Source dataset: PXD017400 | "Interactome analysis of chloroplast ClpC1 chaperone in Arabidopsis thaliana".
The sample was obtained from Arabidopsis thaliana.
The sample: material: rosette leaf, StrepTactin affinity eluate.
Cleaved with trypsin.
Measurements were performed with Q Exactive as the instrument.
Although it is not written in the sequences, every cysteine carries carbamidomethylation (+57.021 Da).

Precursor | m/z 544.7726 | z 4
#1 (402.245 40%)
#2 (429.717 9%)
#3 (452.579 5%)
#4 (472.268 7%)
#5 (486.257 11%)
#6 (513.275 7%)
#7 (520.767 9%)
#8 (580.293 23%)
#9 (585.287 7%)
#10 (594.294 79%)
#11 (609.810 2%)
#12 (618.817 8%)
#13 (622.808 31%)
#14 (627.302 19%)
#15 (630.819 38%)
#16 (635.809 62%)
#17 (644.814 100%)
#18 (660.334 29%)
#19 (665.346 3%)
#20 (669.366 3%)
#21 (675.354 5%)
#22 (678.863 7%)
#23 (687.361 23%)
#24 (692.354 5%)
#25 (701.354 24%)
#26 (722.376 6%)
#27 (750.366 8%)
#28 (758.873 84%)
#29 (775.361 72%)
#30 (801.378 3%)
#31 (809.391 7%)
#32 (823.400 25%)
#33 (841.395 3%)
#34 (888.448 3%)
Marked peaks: 402.25 [y4] | 660.33 [y6 +EE] | 775.36 [y7 +D] | 888.45 [y8 +I] | 429.72 [b7^2] | 486.26 [b8^2 +L] | 594.29 [b10^2 +SE] | 644.81 [b11^2 +T] | 701.35 [b12^2 +I] | 758.87 [b13^2 +D] | 823.40 [b14^2 +E] | 513.28 [y5-H2O] | 841.40 [b7-NH3] | 520.77 [b9-H2O^2] | 585.29 [b10-H2O^2] | 635.81 [b11-H2O^2] | 692.35 [b12-H2O^2] | 750.37 [b13-NH3^2]
Rank 1: RDSRTQNLSETIDEEGLGR
Chance of being right: 0.90
Calculated mass: 2175.0516 Da | Bonds covered: 8 of 18 | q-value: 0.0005 | Precursor neutral mass: 2175.061 Da | Order taken from the database: R1-N7, S9-E10, G16-R19